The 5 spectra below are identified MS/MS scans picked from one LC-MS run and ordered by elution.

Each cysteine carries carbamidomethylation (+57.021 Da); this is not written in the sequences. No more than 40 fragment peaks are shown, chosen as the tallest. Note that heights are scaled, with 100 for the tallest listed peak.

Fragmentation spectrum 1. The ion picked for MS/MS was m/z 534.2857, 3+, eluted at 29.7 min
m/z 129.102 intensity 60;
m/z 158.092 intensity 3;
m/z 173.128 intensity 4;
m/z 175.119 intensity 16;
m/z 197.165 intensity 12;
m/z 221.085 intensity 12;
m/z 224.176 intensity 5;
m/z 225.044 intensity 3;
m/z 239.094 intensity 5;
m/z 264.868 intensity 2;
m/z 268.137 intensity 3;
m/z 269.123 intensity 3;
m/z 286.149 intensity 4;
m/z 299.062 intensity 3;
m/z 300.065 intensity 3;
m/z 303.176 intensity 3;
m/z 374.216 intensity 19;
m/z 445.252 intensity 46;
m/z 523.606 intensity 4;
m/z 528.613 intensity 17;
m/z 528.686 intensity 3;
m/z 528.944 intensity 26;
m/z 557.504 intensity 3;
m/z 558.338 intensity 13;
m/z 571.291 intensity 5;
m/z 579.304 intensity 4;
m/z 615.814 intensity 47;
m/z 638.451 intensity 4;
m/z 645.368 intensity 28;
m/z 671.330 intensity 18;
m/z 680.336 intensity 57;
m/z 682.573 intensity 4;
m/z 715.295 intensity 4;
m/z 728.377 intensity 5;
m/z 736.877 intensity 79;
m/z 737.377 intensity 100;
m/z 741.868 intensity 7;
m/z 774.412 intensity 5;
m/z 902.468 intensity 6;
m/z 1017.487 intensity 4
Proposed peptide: KLEGRDGAESLAAQR, very strong
Peaks accounted for:
158.092 y1-NH3+
175.119 y1+
224.176 b2-H2O+
286.149 y2-NH3+
303.176 y2+
374.216 y3+
445.252 y4+
528.613 precursor-NH3+++
528.944 precursor-NH3+++ isotope
558.338 y5+
615.814 y12++
645.368 y6+
671.330 y13-H2O++
680.336 y13++
736.877 y14++
737.377 y14++ isotope
774.412 y7+
902.468 y9+

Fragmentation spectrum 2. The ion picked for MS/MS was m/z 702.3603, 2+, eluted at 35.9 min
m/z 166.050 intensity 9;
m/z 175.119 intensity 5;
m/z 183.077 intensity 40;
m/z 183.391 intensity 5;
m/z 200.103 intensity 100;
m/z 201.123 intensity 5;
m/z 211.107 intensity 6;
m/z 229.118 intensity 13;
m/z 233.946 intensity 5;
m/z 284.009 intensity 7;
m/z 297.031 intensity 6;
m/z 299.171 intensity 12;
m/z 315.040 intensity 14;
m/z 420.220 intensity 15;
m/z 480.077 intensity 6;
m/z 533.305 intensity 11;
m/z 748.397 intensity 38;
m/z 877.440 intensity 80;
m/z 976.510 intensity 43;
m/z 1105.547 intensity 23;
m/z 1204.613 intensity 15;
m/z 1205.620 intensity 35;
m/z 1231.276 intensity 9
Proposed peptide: AQVQ(deam)VESQLSSAR, very strong
Peaks accounted for:
175.119 y1+
183.077 b2-NH3+
200.103 b2+
201.123 int. LS
229.118 int. VQ(deam)
299.171 b3+
420.220 y4+
533.305 y5+
748.397 y7+
877.440 y8+
976.510 y9+
1105.547 y10+
1204.613 y11+

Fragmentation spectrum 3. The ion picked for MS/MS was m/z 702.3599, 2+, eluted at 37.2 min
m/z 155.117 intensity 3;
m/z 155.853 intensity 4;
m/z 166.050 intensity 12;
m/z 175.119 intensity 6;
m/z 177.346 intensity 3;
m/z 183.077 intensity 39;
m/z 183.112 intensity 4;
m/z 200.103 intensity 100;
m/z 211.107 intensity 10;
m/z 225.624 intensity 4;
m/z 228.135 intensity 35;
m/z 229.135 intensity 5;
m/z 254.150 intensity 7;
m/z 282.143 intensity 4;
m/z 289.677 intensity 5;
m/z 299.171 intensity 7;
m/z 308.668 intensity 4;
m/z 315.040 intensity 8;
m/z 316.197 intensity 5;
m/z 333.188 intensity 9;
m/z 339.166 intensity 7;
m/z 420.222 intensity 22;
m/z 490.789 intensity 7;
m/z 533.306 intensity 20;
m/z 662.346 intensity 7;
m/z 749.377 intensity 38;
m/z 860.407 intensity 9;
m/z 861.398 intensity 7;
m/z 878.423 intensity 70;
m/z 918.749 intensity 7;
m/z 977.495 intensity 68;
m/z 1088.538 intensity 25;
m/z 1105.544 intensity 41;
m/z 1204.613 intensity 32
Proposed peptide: AQVQVESQ(deam)LSSAR, very strong
Peaks accounted for:
175.119 y1+
183.077 b2-NH3+
200.103 b2+
228.135 int. QV
282.143 b3-NH3+
299.171 b3+
333.188 y3+
420.222 y4+
533.306 y5+
662.346 y6+
749.377 y7+
860.407 y8-H2O+
861.398 y8-NH3+
878.423 y8+
977.495 y9+
1088.538 y10-NH3+
1105.544 y10+
1204.613 y11+

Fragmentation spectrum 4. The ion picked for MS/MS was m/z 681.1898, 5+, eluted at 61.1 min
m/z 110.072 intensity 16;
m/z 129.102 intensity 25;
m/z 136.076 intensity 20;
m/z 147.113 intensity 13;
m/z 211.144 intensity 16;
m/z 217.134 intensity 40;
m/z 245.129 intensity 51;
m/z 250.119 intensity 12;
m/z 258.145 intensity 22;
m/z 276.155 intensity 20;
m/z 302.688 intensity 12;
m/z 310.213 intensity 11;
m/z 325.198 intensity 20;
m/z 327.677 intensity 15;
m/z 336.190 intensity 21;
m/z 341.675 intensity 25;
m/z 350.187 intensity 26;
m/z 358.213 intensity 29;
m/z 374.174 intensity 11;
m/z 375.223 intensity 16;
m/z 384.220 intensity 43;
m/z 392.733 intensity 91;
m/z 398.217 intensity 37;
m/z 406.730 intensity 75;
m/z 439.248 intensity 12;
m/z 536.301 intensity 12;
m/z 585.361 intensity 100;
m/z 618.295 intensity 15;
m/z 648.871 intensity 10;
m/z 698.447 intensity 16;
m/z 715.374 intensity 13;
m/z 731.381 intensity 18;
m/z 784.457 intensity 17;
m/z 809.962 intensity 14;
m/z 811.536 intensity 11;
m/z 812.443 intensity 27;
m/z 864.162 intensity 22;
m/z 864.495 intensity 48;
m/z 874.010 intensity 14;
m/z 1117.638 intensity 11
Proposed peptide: RKHNYLPFIMELLKTLAEHQQLIPLVEK, strong
Peaks accounted for:
110.072 imm H
129.102 y1-H2O+
136.076 imm Y
147.113 y1+
211.144 int. LP
217.134 int. PF-CO
245.129 int. PF
258.145 y2-H2O+
276.155 y2+
310.213 int. PLV
341.675 b5-NH3++
350.187 b5++
358.213 int. LPF
374.174 int. IME
375.223 y3+
398.217 b6-NH3++
406.730 b6++
536.301 b4+
585.361 y5+
618.295 int. PFIME
698.447 y6+
715.374 b11++
731.381 int. PFIMEL
809.962 y14++
811.536 y7+
864.162 y22+++
864.495 y22+++ isotope
874.010 y15++

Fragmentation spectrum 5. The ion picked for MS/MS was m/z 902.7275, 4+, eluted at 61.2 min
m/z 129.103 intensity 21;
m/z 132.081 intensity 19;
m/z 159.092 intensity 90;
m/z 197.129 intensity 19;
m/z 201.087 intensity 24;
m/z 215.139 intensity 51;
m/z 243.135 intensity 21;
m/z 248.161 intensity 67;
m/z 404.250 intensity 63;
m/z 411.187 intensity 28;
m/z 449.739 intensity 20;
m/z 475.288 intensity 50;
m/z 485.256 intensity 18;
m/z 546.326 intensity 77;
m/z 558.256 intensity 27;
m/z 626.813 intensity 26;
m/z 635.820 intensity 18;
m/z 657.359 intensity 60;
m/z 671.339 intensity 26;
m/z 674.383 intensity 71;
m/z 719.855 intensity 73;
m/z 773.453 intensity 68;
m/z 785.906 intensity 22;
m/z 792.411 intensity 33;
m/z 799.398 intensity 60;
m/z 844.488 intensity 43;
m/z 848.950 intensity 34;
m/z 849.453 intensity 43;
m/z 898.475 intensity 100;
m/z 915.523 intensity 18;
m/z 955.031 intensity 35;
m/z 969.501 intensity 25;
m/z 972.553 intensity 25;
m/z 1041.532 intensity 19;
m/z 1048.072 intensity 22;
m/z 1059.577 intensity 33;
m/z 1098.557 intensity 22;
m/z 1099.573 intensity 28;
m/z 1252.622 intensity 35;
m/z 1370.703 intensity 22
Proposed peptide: ELPPSEFLQVAEATWLVLNVSSHSGAAVQAAGVTK picked at isotope +1, strong
Peaks accounted for:
129.103 y1-H2O+
159.092 imm W
201.087 int. AE
215.139 a2+
243.135 b2+
248.161 y2+
404.250 y4+
411.187 int. PPSE
475.288 y5+
546.326 y6+
558.256 int. PPSEF
657.359 y7-NH3+
671.339 int. PPSEFL
674.383 y7+
773.453 y8+
792.411 y17++
844.488 y9+
848.950 y18++
849.453 y18++ isotope
915.523 y10+
955.031 y20++
972.553 y11+
1041.532 b9+
1048.072 y21++
1059.577 y12+
1370.703 y15+

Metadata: Taxonomy: Homo sapiens. Protein digestion was performed with trypsin. Spectra were acquired by HCD fragmentation.